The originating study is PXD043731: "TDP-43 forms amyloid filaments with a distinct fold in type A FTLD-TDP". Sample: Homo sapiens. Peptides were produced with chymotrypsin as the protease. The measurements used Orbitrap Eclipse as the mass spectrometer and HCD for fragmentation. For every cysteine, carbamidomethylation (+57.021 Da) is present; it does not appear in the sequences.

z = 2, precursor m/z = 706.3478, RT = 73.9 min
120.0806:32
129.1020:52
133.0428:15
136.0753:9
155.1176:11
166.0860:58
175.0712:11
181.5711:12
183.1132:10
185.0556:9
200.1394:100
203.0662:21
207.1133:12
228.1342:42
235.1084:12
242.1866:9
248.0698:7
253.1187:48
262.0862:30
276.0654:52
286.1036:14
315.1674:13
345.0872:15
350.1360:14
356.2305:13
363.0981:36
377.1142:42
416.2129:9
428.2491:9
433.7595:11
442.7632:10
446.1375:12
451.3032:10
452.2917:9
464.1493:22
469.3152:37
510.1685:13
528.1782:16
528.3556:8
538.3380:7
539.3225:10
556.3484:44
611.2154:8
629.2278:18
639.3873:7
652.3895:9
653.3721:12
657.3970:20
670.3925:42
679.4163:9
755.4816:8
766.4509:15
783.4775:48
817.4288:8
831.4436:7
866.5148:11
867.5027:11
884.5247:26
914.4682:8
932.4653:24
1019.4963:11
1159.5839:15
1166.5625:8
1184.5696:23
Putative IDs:
1. NIKISNITCDSF - secure
Modified residues: only the fixed ones | Molecular formula: C60H98N16O21S | Theoretical neutral mass: 1410.6813 Da | Mass error: -0.2 ppm | Matched intensity: 82% | Backbone bonds with an ion: 9 of 11 | From protein: Phytanoyl-CoA hydroxylase-interacting protein-like (PHYHIPL, Q96FC7) | Protein positions: 55-66 | Organism: Homo sapiens | Measured neutral mass: 1410.681 Da | Termini: one end was not made by the enzyme
Explained peaks:
120.0806:32 immonium F
129.1020:52 unknown
133.0428:15 immonium C(cam)
136.0753:9 unknown
155.1176:11 unknown
166.0860:58 y1
175.0712:11 int DS-CO
181.5711:12 unknown
183.1132:10 unknown
185.0556:9 int DS-H2O
200.1394:100 a2
203.0662:21 int DS
207.1133:12 unknown
228.1342:42 b2
235.1084:12 y2-H2O
242.1866:9 int IK
248.0698:7 int CD-CO
253.1187:48 y2
262.0862:30 int TC
276.0654:52 int CD
286.1036:14 unknown
315.1674:13 int ISN
345.0872:15 int CDS-H2O
350.1360:14 y3-H2O
356.2305:13 b3
363.0981:36 int CDS
377.1142:42 int TCD
416.2129:9 int SNIT
428.2491:9 int ISNI
433.7595:11 b8-H2O^2
442.7632:10 b8^2
446.1375:12 unknown
451.3032:10 b4-H2O
452.2917:9 b4-NH3
464.1493:22 int TCDS
469.3152:37 b4
510.1685:13 y4-H2O
528.1782:16 y4
528.3556:8 a5
538.3380:7 b5-H2O
539.3225:10 b5-NH3
556.3484:44 b5
611.2154:8 y5-H2O
629.2278:18 y5
639.3873:7 unknown
652.3895:9 unknown
653.3721:12 b6-NH3
657.3970:20 unknown
670.3925:42 b6
679.4163:9 unknown
755.4816:8 a7
766.4509:15 b7-NH3
783.4775:48 b7
817.4288:8 unknown
831.4436:7 unknown
866.5148:11 b8-H2O
867.5027:11 b8-NH3
884.5247:26 b8
914.4682:8 unknown
932.4653:24 unknown
1019.4963:11 unknown
1159.5839:15 b10
1166.5625:8 y10-H2O
1184.5696:23 y10